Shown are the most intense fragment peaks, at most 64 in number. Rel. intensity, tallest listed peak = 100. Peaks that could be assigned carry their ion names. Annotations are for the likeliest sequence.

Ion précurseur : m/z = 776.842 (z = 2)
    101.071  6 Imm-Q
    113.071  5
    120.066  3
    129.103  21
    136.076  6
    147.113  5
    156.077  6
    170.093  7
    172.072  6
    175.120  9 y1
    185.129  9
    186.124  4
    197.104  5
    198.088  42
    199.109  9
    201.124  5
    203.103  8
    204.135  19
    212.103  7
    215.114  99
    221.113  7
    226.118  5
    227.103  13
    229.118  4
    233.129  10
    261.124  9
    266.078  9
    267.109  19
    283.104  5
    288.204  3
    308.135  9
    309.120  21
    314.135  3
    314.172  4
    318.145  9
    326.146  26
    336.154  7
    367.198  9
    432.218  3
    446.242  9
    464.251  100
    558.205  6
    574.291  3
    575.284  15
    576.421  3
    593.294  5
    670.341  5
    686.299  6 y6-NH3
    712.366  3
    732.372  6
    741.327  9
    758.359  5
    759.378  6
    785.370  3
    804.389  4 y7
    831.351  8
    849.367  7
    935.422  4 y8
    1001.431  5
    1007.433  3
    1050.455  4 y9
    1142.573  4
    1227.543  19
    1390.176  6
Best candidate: ENKMDMTSPEQSR
P(correct): 90%
Other candidates: none close
Monoisotopic mass: 1551.6657 Da | Share of listed intensity explained: 5% | Backbone bonds with an ion: 4 of 12 | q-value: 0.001 | From protein: Chromosome alignment-maintaining phosphoprotein 1 (CHAMP1, Q96JM3) | Position in protein: 668-680 | Neutral mass: 1551.669 Da | Order not shown by the fragments: E1-M4, T7-S12

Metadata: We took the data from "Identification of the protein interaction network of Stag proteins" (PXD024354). Species: Homo sapiens. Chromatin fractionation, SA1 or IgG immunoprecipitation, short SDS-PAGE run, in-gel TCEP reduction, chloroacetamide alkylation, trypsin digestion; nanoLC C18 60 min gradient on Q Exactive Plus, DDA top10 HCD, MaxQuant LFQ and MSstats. Conditions of this sample: strain: HCT116 RAD21-mAID-mClover OsTIR1; material: chromatin-bound protein immunoprecipitate. Protein digestion was performed with trypsin. The software merged each recognised isotope cluster into one peak at charge 1.